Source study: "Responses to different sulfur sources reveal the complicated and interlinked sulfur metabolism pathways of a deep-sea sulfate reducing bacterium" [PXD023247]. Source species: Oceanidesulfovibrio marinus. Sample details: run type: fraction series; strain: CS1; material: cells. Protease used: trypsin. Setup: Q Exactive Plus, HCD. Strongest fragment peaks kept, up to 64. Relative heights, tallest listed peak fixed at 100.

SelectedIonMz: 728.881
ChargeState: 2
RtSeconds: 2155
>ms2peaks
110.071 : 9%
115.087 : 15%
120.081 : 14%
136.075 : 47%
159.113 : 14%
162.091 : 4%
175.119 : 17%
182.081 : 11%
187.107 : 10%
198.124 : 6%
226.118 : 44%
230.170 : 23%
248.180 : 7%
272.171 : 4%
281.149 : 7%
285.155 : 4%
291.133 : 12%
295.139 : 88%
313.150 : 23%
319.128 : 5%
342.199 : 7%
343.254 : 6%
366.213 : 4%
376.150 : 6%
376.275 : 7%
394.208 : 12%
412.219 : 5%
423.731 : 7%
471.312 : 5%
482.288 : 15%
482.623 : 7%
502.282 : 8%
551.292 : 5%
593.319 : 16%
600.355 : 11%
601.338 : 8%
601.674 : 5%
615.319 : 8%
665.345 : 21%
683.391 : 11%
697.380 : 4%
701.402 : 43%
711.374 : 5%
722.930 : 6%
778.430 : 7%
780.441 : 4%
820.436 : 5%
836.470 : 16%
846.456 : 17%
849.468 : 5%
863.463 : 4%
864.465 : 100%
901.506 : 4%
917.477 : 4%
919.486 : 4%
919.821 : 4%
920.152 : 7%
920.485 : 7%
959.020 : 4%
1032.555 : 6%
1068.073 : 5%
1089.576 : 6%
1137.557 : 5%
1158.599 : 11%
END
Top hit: [TMT6plex]-LQETYPQSVY
Confidence in the match: almost certain, 99%
Theoretical neutral mass: 1455.7449 Da; Backbone bonds with an ion: 8 of 9; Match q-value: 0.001; Protein match: Outer membrane protein assembly factor BamD (DQK91_06850, A0A6P1ZJD9); Location: 144-153; Taxon: Oceanidesulfovibrio marinus; Residues the ladder does not order: P6-Q7
Explained peaks:
- immonium Y, 136.075
- y_1, 182.081
- cleaved tag, 230.170
- y_2, 281.149
- int. PQS-H2O, 295.139
- int. PQS, 313.150
- b_1, 343.254
- int. PQSV, 412.219
- b_2, 471.312
- b_3, 600.355
- b_4-H2O, 683.391
- b_4, 701.402
- a_5, 836.470
- b_5-H2O, 846.456
- b_5, 864.465
- b_7, 1089.576
- b_8-H2O, 1158.599